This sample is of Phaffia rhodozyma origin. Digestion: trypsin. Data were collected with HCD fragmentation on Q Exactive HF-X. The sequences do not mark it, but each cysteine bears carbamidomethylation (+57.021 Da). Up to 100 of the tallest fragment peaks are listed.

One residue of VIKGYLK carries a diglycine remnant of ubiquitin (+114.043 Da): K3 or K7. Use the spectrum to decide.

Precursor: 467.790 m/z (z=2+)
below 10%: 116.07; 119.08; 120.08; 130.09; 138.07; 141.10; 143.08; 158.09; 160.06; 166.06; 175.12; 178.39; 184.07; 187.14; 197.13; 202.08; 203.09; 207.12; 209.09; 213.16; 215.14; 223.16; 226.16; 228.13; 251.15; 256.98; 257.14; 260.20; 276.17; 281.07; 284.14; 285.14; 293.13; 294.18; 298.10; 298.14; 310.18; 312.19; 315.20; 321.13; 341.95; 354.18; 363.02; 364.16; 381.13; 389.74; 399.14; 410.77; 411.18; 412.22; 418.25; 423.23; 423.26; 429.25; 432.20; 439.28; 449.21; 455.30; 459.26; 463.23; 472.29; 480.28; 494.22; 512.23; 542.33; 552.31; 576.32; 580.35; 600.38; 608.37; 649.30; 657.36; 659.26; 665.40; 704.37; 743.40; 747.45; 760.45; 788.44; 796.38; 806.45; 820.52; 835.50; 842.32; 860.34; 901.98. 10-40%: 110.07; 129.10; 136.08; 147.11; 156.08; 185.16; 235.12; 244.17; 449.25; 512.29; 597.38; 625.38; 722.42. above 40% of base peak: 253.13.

The modification is located at K3, i.e. VIK(gg)GYLK. For y1 at 147.11, y2 at 260.20 and y4 at 480.28, K3 gives a match and placement on K7 gives none.

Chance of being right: 99%
Identified fragments: 147.11 -> y1, 260.20 -> y2, 423.26 -> y3, 480.28 -> y4, 722.42 -> y5, 835.50 -> y6, 418.25 -> y6²⁺, 213.16 -> b2, 455.30 -> b3, 129.10 -> y1-H2O, 130.09 -> y1-NH3, 185.16 -> a2, 136.08 -> immonium Y
Likely also present: TCHLM(ox)SNINAPK, 3+, precursor 467.89. Ions: 244.17 -> y2, 315.20 -> y3, 399.14 -> b3, 429.25 -> y4, 512.23 -> b4, 542.33 -> y5, 659.26 -> b5, 743.40 -> y7, 860.34 -> b7